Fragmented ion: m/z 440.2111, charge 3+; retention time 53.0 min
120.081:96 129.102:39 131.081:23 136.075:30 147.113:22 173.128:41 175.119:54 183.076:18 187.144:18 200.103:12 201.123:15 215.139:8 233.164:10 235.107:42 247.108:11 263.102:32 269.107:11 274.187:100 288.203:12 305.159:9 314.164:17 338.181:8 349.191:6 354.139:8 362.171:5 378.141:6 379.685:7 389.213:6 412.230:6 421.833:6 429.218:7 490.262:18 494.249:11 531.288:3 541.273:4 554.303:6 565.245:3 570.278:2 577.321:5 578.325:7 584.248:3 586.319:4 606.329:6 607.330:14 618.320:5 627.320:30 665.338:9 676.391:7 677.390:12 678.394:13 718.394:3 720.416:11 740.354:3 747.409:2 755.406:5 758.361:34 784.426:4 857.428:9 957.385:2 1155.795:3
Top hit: AQDFVMHTDVR
Probability correct: 0.99
Elemental formula: C56H87N17O18S
Error: -1.6 ppm
Explained intensity: 56%
Bond coverage: 8 of 10
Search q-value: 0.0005
From protein: Protein arginine N-methyltransferase 3 (PRMT3, O60678)
Termini: one end was not made by the enzyme
Peak assignments: [(175.119, "y1"), (274.187, "y2"), (389.213, "y3"), (490.262, "y4"), (627.320, "y5"), (314.164, "y5(2+)"), (758.361, "y6"), (379.685, "y6(2+)"), (857.428, "y7"), (429.218, "y7(2+)"), (200.103, "b2"), (305.159, "y5-18(2+)"), (740.354, "y6-18"), (183.076, "b2-17"), (235.107, "DF-28 internal"), (263.102, "DF internal"), (269.107, "MH internal"), (354.139, "HTD internal"), (362.171, "DFV internal"), (120.081, "imm. F")]

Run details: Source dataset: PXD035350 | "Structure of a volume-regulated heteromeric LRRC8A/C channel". Species listed for the study: Homo sapiens and Mus musculus. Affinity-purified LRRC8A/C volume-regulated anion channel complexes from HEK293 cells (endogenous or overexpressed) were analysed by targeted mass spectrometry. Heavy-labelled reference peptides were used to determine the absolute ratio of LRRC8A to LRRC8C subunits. Protein digestion was performed with trypsin. Measured on Orbitrap Exploris 480.